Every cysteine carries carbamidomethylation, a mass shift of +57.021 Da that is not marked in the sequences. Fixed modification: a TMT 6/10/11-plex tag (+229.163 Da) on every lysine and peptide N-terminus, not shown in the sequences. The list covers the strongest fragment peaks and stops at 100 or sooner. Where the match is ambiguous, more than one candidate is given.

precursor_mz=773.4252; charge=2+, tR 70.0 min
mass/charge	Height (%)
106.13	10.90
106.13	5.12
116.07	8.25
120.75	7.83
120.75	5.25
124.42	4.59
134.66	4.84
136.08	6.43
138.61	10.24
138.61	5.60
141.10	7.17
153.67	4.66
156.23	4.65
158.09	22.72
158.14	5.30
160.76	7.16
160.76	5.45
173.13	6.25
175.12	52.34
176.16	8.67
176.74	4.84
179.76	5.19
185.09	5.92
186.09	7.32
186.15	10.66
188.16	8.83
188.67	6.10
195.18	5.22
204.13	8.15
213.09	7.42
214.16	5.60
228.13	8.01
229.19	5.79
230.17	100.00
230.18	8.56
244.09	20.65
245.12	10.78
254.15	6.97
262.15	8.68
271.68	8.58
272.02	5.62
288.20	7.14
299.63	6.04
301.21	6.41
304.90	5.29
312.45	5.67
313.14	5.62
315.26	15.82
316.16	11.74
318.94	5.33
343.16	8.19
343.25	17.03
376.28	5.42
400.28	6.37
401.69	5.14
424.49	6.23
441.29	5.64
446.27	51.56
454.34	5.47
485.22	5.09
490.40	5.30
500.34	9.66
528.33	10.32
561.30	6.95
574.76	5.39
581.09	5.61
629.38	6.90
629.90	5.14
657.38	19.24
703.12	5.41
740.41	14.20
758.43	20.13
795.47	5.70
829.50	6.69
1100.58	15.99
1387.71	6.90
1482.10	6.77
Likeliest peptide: LGQETVQDIASR
Assignment confidence: high
Chemical formula: C62[13C]4H113N18[15N]O23
Monoisotopic mass: 1544.8361 Da
Precursor mass error: -0.2 ppm
Matched intensity: 51%
Bonds covered: 9 of 11
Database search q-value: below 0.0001
Protein: Mediator of RNA polymerase II transcription subunit 30 (MED30, Q9W0P3)
Species: Drosophila melanogaster
Observed mass: 1544.836 Da
Order not fixed by the main ion series: V6-Q7, I9-A10
Ion assignments: 158.09 -> y1-NH3, 175.12 -> y1, 230.17 -> tag ion, 245.12 -> y2-NH3, 262.15 -> y2, 315.26 -> a1, 316.16 -> y3-NH3, 343.16 -> internal VQD, 343.25 -> b1, 400.28 -> b2, 446.27 -> y4, 500.34 -> a3, 528.33 -> b3, 561.30 -> y5, 629.38 -> a4, 657.38 -> b4, 740.41 -> b5-H2O, 758.43 -> b5, 1100.58 -> b8

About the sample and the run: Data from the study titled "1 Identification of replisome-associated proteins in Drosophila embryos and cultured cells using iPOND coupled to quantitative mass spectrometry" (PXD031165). In terms of species, the sample is from Drosophila melanogaster. Experimental condition: material: whole embryos; time: 3-5 h after egg laying (post-MZT); extract: iPOND streptavidin pull-down of EdU-labelled nascent chromatin; multiplexed conditions: EdU pulse and thymidine chase replicates. The digestion used trypsin. Fragmented using HCD.